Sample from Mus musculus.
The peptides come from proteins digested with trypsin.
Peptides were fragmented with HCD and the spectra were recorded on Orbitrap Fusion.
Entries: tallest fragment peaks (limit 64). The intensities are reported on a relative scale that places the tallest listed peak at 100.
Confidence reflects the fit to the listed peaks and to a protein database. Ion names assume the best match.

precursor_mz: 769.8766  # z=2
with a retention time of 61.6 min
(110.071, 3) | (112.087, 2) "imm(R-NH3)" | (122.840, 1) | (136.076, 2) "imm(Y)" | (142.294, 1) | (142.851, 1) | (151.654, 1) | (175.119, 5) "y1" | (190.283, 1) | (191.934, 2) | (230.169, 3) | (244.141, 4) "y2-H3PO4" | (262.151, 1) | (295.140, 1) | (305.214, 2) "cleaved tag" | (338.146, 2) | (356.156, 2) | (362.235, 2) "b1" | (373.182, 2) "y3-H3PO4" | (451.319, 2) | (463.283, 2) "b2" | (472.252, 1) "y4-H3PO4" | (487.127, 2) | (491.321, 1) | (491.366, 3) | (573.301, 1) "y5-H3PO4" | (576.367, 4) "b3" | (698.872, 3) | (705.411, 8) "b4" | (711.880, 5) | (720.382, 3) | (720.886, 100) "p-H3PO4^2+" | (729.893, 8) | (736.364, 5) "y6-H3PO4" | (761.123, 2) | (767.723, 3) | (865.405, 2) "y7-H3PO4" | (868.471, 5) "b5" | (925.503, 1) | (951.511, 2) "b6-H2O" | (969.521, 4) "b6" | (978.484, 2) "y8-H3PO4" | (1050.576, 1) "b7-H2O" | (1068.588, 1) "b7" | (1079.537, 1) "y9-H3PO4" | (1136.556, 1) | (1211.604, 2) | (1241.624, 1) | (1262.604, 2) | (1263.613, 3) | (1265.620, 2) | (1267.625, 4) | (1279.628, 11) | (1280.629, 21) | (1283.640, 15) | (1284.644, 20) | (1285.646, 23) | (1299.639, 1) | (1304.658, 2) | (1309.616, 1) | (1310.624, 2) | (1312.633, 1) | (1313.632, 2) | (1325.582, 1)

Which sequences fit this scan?
(tmtpro)-GTIEYTVES(ph)R, 99%

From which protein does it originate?
Oxidation resistance protein 1 (Oxr1, Q4KMM3), residues 96 to 105.

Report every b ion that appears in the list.
b1, b2, b3, b4, b5, b6 and b7.

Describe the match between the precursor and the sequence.
m/z calculated: 769.8748. Resulting error: +2.4 ppm.

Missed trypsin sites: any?
No site was missed.